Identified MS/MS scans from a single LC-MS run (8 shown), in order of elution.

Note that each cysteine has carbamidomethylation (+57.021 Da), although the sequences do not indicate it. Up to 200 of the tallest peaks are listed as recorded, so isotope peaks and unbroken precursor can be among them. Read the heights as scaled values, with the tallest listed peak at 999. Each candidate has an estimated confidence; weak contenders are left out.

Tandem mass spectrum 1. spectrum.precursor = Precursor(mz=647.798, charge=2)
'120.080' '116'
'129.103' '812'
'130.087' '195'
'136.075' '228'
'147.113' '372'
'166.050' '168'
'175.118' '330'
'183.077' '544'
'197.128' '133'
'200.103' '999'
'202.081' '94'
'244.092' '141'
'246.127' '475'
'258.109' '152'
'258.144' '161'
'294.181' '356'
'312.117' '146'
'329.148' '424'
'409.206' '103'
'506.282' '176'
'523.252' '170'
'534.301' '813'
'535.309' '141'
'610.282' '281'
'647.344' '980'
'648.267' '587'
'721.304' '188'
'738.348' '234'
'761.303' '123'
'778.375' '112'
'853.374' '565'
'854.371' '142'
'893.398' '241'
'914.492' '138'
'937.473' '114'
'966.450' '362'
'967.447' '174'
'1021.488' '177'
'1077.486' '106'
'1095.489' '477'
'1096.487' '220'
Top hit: AQEIDQSNDFK
Chance of being right: 99%
Interpreted peaks: 120.080 Imm-F, 129.103 y_1-H2O, 130.087 y_1-NH3, 147.113 y_1, 183.077 b_2-NH3, 200.103 b_2, 202.081 internal-SN, 244.092 internal-DQ, 258.109 internal-QE, 294.181 y_2, 312.117 b_3-NH3, 329.148 b_3, 409.206 y_3, 523.252 y_4, 610.282 y_5, 721.304 y_6-NH3, 738.348 y_6, 853.374 y_7, 854.371 y_7 isotope, 966.450 y_8, 967.447 y_8 isotope, 1077.486 y_9-H2O, 1095.489 y_9, 1096.487 y_9 isotope

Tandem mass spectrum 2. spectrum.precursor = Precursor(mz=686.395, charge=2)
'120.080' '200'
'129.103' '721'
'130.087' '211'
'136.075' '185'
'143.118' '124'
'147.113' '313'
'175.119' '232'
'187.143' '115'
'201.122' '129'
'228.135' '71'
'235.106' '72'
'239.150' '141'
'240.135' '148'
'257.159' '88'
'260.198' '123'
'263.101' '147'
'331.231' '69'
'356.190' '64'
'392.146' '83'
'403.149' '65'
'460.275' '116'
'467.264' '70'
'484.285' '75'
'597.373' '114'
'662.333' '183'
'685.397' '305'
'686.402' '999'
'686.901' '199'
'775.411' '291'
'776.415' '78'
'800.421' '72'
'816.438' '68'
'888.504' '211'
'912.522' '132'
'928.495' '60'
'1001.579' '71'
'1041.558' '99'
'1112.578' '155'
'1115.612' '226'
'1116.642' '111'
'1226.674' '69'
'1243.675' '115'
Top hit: KQNLILSDEAIK
Chance of being right: 99%
Interpreted peaks: 129.103 y_1-H2O, 130.087 y_1-NH3, 147.113 y_1, 201.122 internal-LS, 228.135 internal-NL, 239.150 b_2-H2O, 240.135 b_2-NH3, 257.159 b_2, 260.198 y_2, 331.231 y_3, 356.190 internal-QNL, 460.275 y_4, 467.264 b_4-NH3, 484.285 b_4, 597.373 b_5, 662.333 y_6, 775.411 y_7, 776.415 y_7 isotope, 888.504 y_8, 912.522 b_8, 1001.579 y_9, 1041.558 b_9, 1112.578 b_10, 1115.612 y_10, 1226.674 y_11-NH3, 1243.675 y_11

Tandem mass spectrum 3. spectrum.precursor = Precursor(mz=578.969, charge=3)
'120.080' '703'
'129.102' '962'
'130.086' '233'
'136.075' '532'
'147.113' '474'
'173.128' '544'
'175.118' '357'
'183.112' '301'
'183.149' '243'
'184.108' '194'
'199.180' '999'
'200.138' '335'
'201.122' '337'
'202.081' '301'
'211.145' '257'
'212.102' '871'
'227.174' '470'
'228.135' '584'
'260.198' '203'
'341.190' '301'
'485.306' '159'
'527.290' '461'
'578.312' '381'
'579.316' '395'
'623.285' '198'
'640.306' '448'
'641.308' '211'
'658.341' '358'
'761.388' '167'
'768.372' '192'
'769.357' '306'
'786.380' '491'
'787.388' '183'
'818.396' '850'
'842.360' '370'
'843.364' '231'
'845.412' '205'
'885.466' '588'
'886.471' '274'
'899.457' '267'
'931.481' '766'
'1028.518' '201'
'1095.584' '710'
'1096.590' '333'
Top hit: INSNPNPLVQMSVGHK
Chance of being right: 99%
Interpreted peaks: 129.102 y_1-H2O, 130.086 y_1-NH3, 147.113 y_1, 183.149 internal-PL-CO, 184.108 internal-NP-CO, 200.138 a_2, 202.081 internal-NS, 211.145 internal-PL, 212.102 internal-NP, 228.135 b_2, 341.190 y_3, 527.290 y_5, 623.285 b_6-NH3, 640.306 b_6, 641.308 b_6 isotope, 658.341 y_6, 768.372 y_7-H2O, 769.357 y_7-NH3, 786.380 y_7, 787.388 y_7 isotope, 885.466 y_8, 886.471 y_8 isotope, 931.481 b_9-H2O, 1095.584 y_10, 1096.590 y_10 isotope

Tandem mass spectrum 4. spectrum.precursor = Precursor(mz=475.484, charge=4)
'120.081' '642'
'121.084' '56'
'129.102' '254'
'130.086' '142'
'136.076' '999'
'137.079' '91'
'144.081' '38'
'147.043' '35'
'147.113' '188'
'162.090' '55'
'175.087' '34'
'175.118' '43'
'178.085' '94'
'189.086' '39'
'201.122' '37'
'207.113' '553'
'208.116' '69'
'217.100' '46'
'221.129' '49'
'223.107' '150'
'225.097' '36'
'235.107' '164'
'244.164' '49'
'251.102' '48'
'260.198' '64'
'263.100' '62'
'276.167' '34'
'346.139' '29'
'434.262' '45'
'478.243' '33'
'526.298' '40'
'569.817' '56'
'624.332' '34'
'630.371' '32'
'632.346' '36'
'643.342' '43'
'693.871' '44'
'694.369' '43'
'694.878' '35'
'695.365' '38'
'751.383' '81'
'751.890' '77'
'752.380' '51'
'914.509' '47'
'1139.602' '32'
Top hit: YSFDTFSHQRPCLLK
Chance of being right: 99%
Interpreted peaks: 120.081 Imm-F, 121.084 Imm-F isotope, 129.102 y_1-H2O, 130.086 y_1-NH3, 136.076 Imm-Y, 137.079 Imm-Y isotope, 147.113 y_1, 207.113 internal-SF-CO, 208.116 internal-SF-CO isotope, 217.100 internal-SF-H2O, 223.107 a_2, 225.097 internal-SH, 235.107 internal-SF, 251.102 b_2, 260.198 y_2, 526.298 y_8++, 569.817 y_9++, 630.371 y_5, 643.342 y_10++, 693.871 y_11++, 694.369 y_11++ isotope, 751.383 y_12++, 751.890 y_12++ isotope, 914.509 y_7

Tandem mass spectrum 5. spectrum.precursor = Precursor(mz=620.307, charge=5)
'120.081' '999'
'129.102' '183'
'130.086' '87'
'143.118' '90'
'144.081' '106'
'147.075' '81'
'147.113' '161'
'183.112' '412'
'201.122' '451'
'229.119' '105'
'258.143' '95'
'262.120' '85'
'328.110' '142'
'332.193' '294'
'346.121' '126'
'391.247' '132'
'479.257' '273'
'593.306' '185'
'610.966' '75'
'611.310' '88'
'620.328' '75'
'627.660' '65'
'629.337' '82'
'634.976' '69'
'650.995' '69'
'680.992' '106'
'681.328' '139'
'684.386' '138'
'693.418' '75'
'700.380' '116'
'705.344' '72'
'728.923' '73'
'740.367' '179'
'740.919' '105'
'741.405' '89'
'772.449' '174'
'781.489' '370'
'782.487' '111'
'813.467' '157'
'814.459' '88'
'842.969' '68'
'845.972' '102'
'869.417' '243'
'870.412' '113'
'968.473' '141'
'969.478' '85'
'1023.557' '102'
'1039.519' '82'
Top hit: EVLADRPLFPHVLCHNCAVEFNFGQK
Chance of being right: 90%
Interpreted peaks: 120.081 Imm-F, 129.102 y_1-H2O, 130.086 y_1-NH3, 147.113 y_1, 201.122 a_2, 229.119 b_2, 258.143 y_2-NH3, 262.120 internal-FN, 332.193 y_3, 346.121 internal-NCA, 479.257 y_4, 593.306 y_5, 629.337 b_11-H2O++, 740.367 y_6, 869.417 y_7, 870.412 y_7 isotope, 968.473 y_8, 969.478 y_8 isotope, 1023.557 b_9-H2O, 1039.519 y_9

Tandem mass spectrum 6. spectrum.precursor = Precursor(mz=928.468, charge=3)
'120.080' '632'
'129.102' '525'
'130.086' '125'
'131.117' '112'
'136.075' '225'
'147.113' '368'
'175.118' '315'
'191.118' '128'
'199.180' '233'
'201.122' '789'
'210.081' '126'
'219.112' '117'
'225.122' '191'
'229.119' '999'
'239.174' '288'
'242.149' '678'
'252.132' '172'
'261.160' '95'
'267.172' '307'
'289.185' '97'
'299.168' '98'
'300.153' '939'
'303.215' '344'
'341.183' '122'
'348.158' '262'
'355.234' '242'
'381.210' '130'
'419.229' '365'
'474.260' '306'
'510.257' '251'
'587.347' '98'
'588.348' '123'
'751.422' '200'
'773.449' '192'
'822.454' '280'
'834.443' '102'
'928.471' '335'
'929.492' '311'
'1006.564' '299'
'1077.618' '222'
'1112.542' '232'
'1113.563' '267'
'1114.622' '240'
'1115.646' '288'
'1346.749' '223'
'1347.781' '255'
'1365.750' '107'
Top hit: VEAFLGAELCQEAHNPIMSVLGQAAK
Chance of being right: 90%
Interpreted peaks: 120.080 Imm-F, 129.102 y_1-H2O, 130.086 y_1-NH3, 147.113 y_1, 191.118 internal-AF-CO, 201.122 a_2, 219.112 internal-AF, 229.119 b_2, 242.149 internal-LGA, 261.160 internal-FL, 289.185 y_3, 299.168 internal-LGQ, 300.153 b_3, 474.260 y_5, 587.347 y_6, 773.449 y_8, 1112.542 y_21++, 1114.622 y_11

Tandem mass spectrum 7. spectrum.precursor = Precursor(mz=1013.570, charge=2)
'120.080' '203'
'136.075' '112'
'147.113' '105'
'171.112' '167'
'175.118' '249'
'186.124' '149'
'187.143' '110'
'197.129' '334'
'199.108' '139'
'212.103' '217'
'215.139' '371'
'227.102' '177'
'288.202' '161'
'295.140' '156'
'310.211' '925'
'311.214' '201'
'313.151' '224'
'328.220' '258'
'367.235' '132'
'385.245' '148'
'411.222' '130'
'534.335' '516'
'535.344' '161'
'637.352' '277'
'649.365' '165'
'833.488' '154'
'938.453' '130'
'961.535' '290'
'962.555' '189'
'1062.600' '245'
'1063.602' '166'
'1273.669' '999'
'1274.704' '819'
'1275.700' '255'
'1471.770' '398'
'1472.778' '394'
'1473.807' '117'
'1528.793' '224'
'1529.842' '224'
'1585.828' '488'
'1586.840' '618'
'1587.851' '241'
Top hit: LTLLGGPTPNTGAALDFVLR
Chance of being right: 99%
Interpreted peaks: 120.080 Imm-F, 171.112 internal-LG, 175.118 y_1, 187.143 a_2, 197.129 b_2-H2O, 199.108 internal-PT, 212.103 internal-PN, 215.139 b_2, 288.202 y_2, 295.140 internal-TPN-H2O, 310.211 b_3-H2O, 311.214 b_3-H2O isotope, 313.151 internal-TPN, 328.220 b_3, 385.245 internal-TLLG, 534.335 y_4, 637.352 y_12++, 649.365 y_5, 833.488 y_7, 961.535 y_9, 1062.600 y_10, 1063.602 y_10 isotope, 1273.669 y_12, 1471.770 y_14, 1472.778 y_14 isotope, 1528.793 y_15, 1585.828 y_16, 1586.840 y_16 isotope, 1587.851 y_16 2nd isotope

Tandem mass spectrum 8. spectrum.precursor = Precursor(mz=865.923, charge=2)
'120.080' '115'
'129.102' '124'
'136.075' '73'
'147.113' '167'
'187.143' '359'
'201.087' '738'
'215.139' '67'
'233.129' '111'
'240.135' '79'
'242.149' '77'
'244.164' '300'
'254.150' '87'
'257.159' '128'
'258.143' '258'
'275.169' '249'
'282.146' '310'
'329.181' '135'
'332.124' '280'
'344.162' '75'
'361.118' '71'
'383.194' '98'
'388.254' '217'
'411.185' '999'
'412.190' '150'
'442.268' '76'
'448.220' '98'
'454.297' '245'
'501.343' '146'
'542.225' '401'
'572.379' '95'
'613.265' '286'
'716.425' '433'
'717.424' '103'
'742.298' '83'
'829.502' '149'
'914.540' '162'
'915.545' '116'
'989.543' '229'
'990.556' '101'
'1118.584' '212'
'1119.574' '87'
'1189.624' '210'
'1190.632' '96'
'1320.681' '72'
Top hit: (-17.03)-QVAEMAECIGSALIQK
Chance of being right: 99%
Interpreted peaks: 129.102 y_1-H2O, 147.113 y_1, 201.087 internal-AE, 242.149 internal-IQ, 254.150 a_3, 257.159 y_2-H2O, 258.143 y_2-NH3, 275.169 y_2, 282.146 b_3, 329.181 internal-IGSA, 332.124 internal-AEM, 361.118 internal-AEC, 383.194 a_4, 388.254 y_3, 411.185 b_4, 412.190 b_4 isotope, 501.343 y_4, 542.225 b_5, 572.379 y_5, 613.265 b_6, 716.425 y_7, 717.424 y_7 isotope, 742.298 b_7, 829.502 y_8, 989.543 y_9, 1118.584 y_10, 1189.624 y_11, 1190.632 y_11 isotope, 1320.681 y_12

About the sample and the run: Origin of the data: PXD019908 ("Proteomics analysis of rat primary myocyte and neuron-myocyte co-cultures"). Species sampled: Rattus norvegicus. Enzymatic digestion was performed using trypsin. Instrument of acquisition: Q Exactive.